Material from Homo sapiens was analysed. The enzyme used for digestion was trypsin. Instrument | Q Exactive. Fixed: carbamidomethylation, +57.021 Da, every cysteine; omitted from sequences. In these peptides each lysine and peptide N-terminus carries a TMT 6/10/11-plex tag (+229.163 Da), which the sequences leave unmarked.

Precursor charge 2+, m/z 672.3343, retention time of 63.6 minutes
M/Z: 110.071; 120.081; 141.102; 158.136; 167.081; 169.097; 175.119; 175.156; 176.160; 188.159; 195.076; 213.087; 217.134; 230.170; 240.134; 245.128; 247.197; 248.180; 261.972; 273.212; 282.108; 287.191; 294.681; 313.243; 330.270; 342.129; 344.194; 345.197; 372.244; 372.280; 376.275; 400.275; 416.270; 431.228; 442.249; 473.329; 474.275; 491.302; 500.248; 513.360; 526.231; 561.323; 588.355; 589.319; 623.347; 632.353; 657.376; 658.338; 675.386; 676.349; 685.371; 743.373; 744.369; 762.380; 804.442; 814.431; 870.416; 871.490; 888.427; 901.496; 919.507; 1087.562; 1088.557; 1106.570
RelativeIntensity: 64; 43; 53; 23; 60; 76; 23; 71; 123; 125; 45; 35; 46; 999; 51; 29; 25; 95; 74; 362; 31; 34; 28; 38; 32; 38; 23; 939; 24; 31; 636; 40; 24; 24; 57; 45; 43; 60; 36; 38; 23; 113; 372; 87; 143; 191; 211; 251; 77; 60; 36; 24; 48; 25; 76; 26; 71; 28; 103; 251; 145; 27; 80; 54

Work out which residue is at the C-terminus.
K, that is, lysine.

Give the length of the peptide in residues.
It has 7 residues.

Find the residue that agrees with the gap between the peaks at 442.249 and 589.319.
The spacing of 147.070 matches phenylalanine (F), whose residue mass is 147.068.

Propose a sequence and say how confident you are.
DPFS[Phospho]PDK
Certainty: 99%

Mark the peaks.
120.08: imm. F, 213.09: int(PD), 217.13: int(PF-CO), 230.17: intact tag, 245.13: int(PF), 345.20: b1, 376.28: y1, 442.25: b2, 474.28: y2-NH3, 491.30: y2, 561.32: a3, 588.36: y3, 589.32: b3, 623.35: precursor-H3PO4^2, 657.38: y4-H3PO4, 658.34: b4-H3PO4, 804.44: y5-H3PO4, 870.42: b6-H3PO4, 901.50: y6-H3PO4

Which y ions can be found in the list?
y1, y2 and y3.